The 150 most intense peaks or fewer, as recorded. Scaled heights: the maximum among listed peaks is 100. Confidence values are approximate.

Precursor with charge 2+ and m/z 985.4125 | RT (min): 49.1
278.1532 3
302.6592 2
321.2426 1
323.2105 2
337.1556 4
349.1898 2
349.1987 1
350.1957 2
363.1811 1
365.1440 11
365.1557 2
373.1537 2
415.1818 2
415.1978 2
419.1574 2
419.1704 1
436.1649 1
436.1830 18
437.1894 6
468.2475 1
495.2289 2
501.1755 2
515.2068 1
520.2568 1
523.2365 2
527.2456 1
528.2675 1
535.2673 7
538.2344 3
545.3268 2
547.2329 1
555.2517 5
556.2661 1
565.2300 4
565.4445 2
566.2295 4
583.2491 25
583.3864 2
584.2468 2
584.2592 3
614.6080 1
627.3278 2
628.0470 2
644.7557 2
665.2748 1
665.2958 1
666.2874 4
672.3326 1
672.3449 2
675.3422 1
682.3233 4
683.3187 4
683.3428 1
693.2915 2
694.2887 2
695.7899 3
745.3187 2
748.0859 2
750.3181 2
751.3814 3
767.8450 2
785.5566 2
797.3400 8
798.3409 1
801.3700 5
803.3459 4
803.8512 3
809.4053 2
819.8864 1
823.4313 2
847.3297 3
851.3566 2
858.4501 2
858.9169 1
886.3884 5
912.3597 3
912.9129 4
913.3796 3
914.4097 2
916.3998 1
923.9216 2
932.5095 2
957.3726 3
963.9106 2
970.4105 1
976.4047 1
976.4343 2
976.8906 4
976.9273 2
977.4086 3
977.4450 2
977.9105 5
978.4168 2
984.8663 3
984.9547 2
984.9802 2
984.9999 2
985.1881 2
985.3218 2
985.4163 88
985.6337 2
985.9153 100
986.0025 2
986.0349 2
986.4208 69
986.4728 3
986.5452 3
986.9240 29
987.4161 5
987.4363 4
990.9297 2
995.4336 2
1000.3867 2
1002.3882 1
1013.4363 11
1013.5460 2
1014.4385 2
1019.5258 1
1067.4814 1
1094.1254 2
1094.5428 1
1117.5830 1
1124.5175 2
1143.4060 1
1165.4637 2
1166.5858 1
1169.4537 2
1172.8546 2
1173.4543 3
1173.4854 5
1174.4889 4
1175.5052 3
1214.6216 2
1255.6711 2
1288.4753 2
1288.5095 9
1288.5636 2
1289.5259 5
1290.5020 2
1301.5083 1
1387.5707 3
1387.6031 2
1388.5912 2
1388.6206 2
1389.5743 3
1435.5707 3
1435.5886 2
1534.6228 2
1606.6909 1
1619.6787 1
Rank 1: [+57.0215]-SGYAFVDC[+57.0215]PDEHWAMK
Estimated confidence: 0.75
Fragment annotation:
y2 278.1532
a3 337.1556
y3 349.1898
b3 365.1440
b4 436.1830
b4 isotope 437.1894
y4 535.2673
a5 555.2517
b5-H2O 565.2300
b5 583.2491
y10++ 644.7557
y5 672.3326
b6 682.3233
y11++ 694.2887
b7 797.3400
b7 isotope 798.3409
y6 801.3700
y13++ 803.3459
y13++ isotope 803.8512
b15++ 912.3597
y15++ 913.3796
y7 916.3998
b8 957.3726
precursor-H2O++ 976.4047
precursor-NH3++ 976.8906
precursor++ 985.4163
precursor++ isotope 985.9153
precursor++ 2nd isotope 986.4208
precursor++ 3rd isotope 986.9240
y8-H2O 995.4336
y8 1013.4363
y8 isotope 1014.4385
b10 1169.4537
y9 1173.4854
y9 isotope 1174.4889
y10 1288.5095
y11 1387.5707
b12 1435.5707
y12 1534.6228

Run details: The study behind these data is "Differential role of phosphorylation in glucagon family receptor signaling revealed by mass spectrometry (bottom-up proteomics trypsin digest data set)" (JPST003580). Organism of origin: Homo sapiens. Recorded for this sample: strain: FreeStyle 293-F; material: cells; treatment: biotinylated GCGR antagonist; dose: 1 µM; time: 10 min. Enzymatic digestion was performed using trypsin.